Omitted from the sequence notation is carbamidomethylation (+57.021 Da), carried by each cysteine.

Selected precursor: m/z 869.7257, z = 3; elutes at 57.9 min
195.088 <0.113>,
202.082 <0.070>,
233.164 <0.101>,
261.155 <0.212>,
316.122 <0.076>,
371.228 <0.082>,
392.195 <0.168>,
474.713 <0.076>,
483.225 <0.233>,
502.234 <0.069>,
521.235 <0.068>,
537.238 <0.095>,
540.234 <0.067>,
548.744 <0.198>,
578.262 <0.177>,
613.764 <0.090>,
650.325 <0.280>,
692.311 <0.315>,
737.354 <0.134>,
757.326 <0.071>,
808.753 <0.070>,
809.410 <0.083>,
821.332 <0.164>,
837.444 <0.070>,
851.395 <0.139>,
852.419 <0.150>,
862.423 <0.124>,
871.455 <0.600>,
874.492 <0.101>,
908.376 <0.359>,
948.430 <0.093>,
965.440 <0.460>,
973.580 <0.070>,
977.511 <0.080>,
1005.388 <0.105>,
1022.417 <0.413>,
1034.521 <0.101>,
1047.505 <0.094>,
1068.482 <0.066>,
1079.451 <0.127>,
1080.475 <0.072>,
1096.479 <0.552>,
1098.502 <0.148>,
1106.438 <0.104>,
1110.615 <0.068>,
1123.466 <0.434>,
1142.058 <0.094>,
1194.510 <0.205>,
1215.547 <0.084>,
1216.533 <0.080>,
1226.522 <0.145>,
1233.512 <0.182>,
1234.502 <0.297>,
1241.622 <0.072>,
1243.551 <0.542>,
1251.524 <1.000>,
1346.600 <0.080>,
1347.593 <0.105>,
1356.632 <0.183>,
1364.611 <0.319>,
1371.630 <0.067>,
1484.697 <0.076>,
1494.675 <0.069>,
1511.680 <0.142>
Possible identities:
1. GHLDNISNNMFIGATNSENGEMNK (99%)
Theoretical neutral mass: 2606.1489 Da
Precursor mass error: +2.4 ppm
Intensity explained: 75%
Bond coverage: 18 of 23
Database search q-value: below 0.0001
Protein match: Aconitate hydratase, mitochondrial (A0A7M7IW42)
Residues: 614-637
Taxon: Nasonia vitripennis
Ions assigned: {"y2": 261.16, "y3": 392.20, "y4": 521.24, "y5": 578.26, "y6": 692.31, "y8": 908.38, "y9": 1022.42, "y10": 1123.47, "y11": 1194.51, "y12": 1251.52, "y13": 1364.61, "y14": 1511.68, "b2": 195.09, "b5": 537.24, "b6": 650.33, "b7": 737.35, "b8": 851.40, "b9": 965.44, "b9++": 483.23, "b10": 1096.48, "b10++": 548.74, "b11": 1243.55, "b12": 1356.63, "b14": 1484.70, "y9-NH3": 1005.39, "y10-NH3": 1106.44, "y12-H2O": 1233.51, "y12-NH3": 1234.50, "y13-H2O": 1346.60, "y13-NH3": 1347.59, "b9-NH3++": 474.71, "b10-NH3": 1079.45, "b10-NH3++": 540.23, "b11-NH3": 1226.52, "b11-NH3++": 613.76, "a10": 1068.48, "int SN": 202.08, "int SNN": 316.12}

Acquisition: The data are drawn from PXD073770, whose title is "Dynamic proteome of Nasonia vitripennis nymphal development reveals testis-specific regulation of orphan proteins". Taxon: Nasonia vitripennis. Proteins were digested with trypsin. Measured on Q Exactive HF.